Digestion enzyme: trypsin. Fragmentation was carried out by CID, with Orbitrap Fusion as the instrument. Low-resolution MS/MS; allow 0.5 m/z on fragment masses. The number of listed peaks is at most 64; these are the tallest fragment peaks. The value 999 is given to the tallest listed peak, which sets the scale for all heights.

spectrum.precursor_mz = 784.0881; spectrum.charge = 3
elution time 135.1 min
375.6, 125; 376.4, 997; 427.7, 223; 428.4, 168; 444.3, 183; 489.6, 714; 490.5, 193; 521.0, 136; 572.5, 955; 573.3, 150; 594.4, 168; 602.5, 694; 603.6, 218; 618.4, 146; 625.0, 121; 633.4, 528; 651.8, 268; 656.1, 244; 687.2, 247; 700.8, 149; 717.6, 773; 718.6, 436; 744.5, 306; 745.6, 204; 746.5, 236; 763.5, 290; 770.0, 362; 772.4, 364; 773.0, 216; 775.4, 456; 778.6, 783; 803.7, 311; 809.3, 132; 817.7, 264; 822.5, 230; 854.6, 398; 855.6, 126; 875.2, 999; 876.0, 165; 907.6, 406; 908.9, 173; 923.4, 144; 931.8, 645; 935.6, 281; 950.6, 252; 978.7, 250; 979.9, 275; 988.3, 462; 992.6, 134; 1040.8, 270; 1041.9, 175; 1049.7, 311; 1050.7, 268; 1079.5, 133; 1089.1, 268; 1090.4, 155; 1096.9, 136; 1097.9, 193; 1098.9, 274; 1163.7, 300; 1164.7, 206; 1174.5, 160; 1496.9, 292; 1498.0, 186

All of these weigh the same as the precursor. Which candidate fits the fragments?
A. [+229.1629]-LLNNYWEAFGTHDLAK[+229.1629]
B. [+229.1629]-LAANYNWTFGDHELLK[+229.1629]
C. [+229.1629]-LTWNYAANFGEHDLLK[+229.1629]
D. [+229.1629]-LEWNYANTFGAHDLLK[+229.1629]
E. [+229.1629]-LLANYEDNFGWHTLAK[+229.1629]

[+229.1629]-LTWNYAANFGEHDLLK[+229.1629], option C. In terms of matched b and y ions, the counts are 3 for A, 11 for B, 23 for C, 13 for D and 7 for E.

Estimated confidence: 99%
Marked peaks: b(13)^2 875.2; y(1) 376.4; y(4) 717.6; y(2) 489.6; y(3) 602.5; b(14)^2 931.8; b(15)^2 988.3; y(4) iso1 718.6; b(5) 907.6; y(5) 854.6; b(7) 1049.7; b(4) 744.5; b(8) 1163.7; b(11) 1496.9; y(7) 1040.8; y(9)^2 651.8; b(12)^2 817.7; a(6) 950.6; b(6) 978.7; y(10)^2 687.2; b(9)^2 656.1; y(3) iso1 603.6; b(8) iso1 1164.7; y(2) iso1 490.5; b(11) iso1 1498.0; b(2) 444.3; y(7) iso1 1041.9; y(8)^2 594.4; y(7)^2 521.0; y(5) iso1 855.6